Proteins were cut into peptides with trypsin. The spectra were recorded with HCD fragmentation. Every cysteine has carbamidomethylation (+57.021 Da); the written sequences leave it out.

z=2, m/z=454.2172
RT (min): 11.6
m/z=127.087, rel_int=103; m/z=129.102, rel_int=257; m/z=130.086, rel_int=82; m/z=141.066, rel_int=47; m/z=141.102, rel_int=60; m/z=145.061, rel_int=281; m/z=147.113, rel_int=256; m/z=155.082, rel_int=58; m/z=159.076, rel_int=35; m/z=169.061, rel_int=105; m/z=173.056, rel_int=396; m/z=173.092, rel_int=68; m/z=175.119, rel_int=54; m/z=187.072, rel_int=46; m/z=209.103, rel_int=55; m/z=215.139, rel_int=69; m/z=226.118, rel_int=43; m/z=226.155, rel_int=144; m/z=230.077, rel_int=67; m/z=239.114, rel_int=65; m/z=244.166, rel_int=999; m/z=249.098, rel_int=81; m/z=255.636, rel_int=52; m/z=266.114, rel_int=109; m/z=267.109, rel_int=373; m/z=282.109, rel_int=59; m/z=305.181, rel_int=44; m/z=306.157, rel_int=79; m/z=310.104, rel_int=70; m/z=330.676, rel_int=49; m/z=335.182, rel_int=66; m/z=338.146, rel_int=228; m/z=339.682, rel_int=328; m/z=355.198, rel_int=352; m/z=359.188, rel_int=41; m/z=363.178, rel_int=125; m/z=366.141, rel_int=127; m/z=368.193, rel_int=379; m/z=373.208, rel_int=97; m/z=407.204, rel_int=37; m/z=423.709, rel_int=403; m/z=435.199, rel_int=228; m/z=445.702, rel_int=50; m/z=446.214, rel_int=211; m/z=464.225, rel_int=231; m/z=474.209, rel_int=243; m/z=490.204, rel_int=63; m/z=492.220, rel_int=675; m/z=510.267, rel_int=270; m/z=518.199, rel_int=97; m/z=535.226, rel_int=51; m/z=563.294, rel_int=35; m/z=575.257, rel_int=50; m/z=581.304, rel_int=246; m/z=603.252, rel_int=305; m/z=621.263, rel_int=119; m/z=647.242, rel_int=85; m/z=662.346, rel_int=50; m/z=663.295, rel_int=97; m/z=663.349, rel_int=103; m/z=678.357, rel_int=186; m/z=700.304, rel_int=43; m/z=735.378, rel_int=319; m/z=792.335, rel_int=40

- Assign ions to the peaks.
  y1 +K 147.113, y2 +P 244.166, y3 +E 373.208, y4 +H 510.267, y4++ 255.636, y5 +A 581.304, y6 +P 678.357, y6++ 339.682, y7 +G 735.378, y7++ 368.193, b1 +[Carbamyl]-E 173.056, b2 +G 230.077, b5 +PAH 535.226, y1-H2O 129.102, y1-NH3 130.086, y2-H2O 226.155, y3-H2O 355.198, y5-H2O 563.294, y6-H2O++ 330.676, y7-H2O++ 359.188, a1 145.061, prec-NH3++ 445.702, int(GP-CO) 127.087, int(GP) 155.082, int(AH) 209.103, int(GPA) 226.118, int(HE-CO) 239.114, int(HE-H2O) 249.098, int(HE) 267.109, int(PAH) 306.157, int(AHE) 338.146, int(GPAH) 363.178, int(PAHE) 435.199

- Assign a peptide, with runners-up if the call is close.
  [Carbamyl]-EGPAHEPK
How sure: high, 99%

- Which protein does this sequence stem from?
  Double-stranded RNA-specific adenosine deaminase (ADAR, P55265), residues 638 to 645.

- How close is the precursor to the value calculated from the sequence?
  Computed m/z 454.2170, giving +0.3 ppm error.

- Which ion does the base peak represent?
  You are looking at y2 at m/z 244.166, which corresponds to the last 2 residues (PK), charge 1+.

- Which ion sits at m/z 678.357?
  For m/z 678.357, the assignment is y6: the last 6 residues (PAHEPK), charge 1+.